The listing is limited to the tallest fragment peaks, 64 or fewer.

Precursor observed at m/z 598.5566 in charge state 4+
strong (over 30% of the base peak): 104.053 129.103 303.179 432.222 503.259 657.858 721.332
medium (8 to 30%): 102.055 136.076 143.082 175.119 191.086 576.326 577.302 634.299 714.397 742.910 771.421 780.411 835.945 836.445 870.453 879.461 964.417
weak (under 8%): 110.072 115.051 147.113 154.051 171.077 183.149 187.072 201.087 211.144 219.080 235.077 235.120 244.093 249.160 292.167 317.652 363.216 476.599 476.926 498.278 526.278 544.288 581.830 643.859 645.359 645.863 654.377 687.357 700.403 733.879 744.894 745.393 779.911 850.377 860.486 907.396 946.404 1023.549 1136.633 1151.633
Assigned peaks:
| m/z | ion |
|---|---|
| 175.119 | y1 |
| 303.179 | y3 |
| 432.222 | y4 |
| 503.259 | y5 |
| 634.299 | y6 |
| 317.652 | y6²⁺ |
| 721.332 | y7 |
| 850.377 | y8 |
| 907.396 | y9 |
| 964.417 | y10 |
| 292.167 | b2 |
| 526.278 | b4 |
| 654.377 | b5 |
| 498.278 | b8²⁺ |
| 1151.633 | b10 |
| 576.326 | b10²⁺ |
| 657.858 | b11²⁺ |
| 714.397 | b12²⁺ |
| 476.599 | b12³⁺ |
| 742.910 | b13²⁺ |
| 771.421 | b14²⁺ |
| 835.945 | b15²⁺ |
| 879.461 | b16²⁺ |
| 946.404 | y10-H2O |
| 870.453 | b16-H2O²⁺ |
| 115.051 | GG internal |
| 183.149 | PI-CO internal |
| 187.072 | GE internal |
| 191.086 | SM-CO internal |
| 201.087 | AE internal |
| 211.144 | PI internal |
| 219.080 | SM internal |
| 235.120 | PH internal |
| 244.093 | GGE internal |
| 363.216 | PHK internal |
| 102.055 | immonium E |
| 104.053 | immonium M |
| 110.072 | immonium H |
| 136.076 | immonium Y |
| 836.445 | b15²⁺+i |
First choice: KYPHKPIMGVYLGGESMAEGAR
ID confidence: 0.99
Also possible: nothing close
Chemical formula: C106H167N29O30S2
Mass error: +4.1 ppm
Explained intensity: 77%
Backbone bonds with an ion: 15 of 21
Protein match: Acetyltransferase (SAMN02745219_01243, A0A1M6ELP2)
Order taken from the database: K1-Y2, P3-H4, P6-M8, G9-V10, G20-A21

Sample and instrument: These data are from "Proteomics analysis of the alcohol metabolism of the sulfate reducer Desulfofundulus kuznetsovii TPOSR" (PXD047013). The sample analysed here came from Desulfofundulus sp. TPOSR. Recorded for this sample: strain: TPOSR (DSM 110707); genome: GCF_011393055.1; material: cells; treatment: lactate (20 mM) as electron donor; time: mid-exponential phase. Protein cleavage by trypsin. The mass spectrometer used was Orbitrap Exploris 480, with HCD as the fragmentation method.